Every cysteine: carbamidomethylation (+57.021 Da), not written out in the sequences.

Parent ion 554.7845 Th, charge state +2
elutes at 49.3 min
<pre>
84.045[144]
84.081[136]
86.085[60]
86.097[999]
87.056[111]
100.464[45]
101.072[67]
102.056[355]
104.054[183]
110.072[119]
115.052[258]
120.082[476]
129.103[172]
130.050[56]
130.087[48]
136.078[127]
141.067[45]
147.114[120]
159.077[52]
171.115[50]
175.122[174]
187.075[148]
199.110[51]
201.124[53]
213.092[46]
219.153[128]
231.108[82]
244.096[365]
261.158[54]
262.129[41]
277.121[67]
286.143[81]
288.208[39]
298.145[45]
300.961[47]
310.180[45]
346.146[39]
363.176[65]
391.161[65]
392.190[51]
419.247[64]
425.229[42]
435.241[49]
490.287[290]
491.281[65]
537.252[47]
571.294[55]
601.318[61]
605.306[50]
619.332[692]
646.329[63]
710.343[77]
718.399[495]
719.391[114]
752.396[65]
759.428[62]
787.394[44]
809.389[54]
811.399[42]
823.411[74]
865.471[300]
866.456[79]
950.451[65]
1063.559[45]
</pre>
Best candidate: GGEFVEAMIR (99%)
Modified residues: none
Monoisotopic mass: 1107.5383 Da
Precursor mass error: +14.6 ppm
Share of listed intensity explained: 64%
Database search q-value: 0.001
From protein: Nuclear cap-binding protein subunit 1 (NCBP1, Q09161)
Peptide ends: one end was not made by the enzyme
Peak identities:
<pre>
84.045[144] <E-H2O immonium>
84.081[136] <?>
86.085[60] <?>
86.097[999] <L/I immonium>
87.056[111] <a2>
100.464[45] <?>
101.072[67] <?>
102.056[355] <E immonium>
104.054[183] <M immonium>
110.072[119] <?>
115.052[258] <b2>
120.082[476] <F immonium>
129.103[172] <?>
130.050[56] <?>
130.087[48] <?>
136.078[127] <?>
141.067[45] <?>
147.114[120] <?>
159.077[52] <int GE-CO>
171.115[50] <?>
175.122[174] <y1>
187.075[148] <int GE>
199.110[51] <?>
201.124[53] <?>
213.092[46] <?>
219.153[128] <?>
231.108[82] <?>
244.096[365] <b3>
261.158[54] <?>
262.129[41] <?>
277.121[67] <int EF>
286.143[81] <?>
288.208[39] <y2>
298.145[45] <?>
300.961[47] <?>
310.180[45] <?>
346.146[39] <?>
363.176[65] <?>
391.161[65] <b4>
392.190[51] <?>
419.247[64] <y3>
425.229[42] <?>
435.241[49] <?>
490.287[290] <y4>
491.281[65] <?>
537.252[47] <?>
571.294[55] <?>
601.318[61] <y5-H2O>
605.306[50] <?>
619.332[692] <y5>
646.329[63] <?>
710.343[77] <?>
718.399[495] <y6>
719.391[114] <?>
752.396[65] <?>
759.428[62] <?>
787.394[44] <?>
809.389[54] <?>
811.399[42] <?>
823.411[74] <?>
865.471[300] <y7>
866.456[79] <?>
950.451[65] <?>
1063.559[45] <?>
</pre>

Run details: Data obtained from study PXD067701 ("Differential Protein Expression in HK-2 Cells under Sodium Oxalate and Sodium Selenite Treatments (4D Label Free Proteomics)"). The sample was sourced from Homo sapiens. The peptides come from proteins digested with trypsin. The peptide ions were fragmented by HCD; the mass spectrometer was Q Exactive.